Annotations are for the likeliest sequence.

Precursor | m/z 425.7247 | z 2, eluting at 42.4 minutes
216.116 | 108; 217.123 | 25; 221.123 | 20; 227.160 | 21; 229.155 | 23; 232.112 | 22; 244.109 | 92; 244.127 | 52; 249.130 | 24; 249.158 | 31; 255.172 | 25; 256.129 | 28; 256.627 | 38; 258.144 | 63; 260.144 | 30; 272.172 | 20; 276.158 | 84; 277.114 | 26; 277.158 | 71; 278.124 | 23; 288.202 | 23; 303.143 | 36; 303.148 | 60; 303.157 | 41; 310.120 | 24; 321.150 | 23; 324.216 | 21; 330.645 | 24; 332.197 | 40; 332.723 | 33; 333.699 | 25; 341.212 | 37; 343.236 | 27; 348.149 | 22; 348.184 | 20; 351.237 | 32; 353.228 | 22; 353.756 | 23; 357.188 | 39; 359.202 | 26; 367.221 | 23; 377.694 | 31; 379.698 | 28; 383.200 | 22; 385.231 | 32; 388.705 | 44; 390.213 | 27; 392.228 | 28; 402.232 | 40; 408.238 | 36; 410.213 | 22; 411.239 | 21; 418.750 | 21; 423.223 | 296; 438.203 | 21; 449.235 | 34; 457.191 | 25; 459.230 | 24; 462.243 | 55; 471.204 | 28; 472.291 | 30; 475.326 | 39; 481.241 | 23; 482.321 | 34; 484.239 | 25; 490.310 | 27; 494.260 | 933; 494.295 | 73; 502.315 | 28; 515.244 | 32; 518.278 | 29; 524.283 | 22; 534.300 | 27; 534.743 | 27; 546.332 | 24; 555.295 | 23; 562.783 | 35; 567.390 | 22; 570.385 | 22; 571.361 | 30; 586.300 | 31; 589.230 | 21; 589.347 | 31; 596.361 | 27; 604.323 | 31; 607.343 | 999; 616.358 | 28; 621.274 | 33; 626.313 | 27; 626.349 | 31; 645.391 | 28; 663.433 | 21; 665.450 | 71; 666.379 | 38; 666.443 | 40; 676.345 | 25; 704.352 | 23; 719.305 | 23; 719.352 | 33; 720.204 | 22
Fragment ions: 216.12 is a2 | 244.11 is b2 | 258.14 is y2-H2O | 276.16 is y2 | 332.20 is internal-IAF | 357.19 is b3 | 388.71 is y6-NH3(2+) | 410.21 is b4-H2O | 423.22 is y3 | 494.26 is y4 | 518.28 is internal-WIAF | 607.34 is y5 | 676.35 is a6 | 704.35 is b6
Leading candidate: GWIAFEK
How sure: 98%
Modifications: none
Theoretical neutral mass: 849.4385 Da
Mass error: -4.3 ppm
Backbone bonds with an ion: 5 of 6
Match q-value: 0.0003
Protein: Orotidine 5'-phosphate decarboxylase (pyrF, A0AA95HK84)
Position in protein: 71-77
Organism: Phocaeicola dorei
Neutral mass: 849.435 Da
Residues the ladder does not order: G1-W2

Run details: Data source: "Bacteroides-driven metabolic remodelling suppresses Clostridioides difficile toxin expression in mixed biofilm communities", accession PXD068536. Sample origin: Phocaeicola dorei CL02T00C15. Sample details: strain: CL02T00C15; medium: SAB+ broth. The protease used was trypsin. The data come from timsTOF Pro.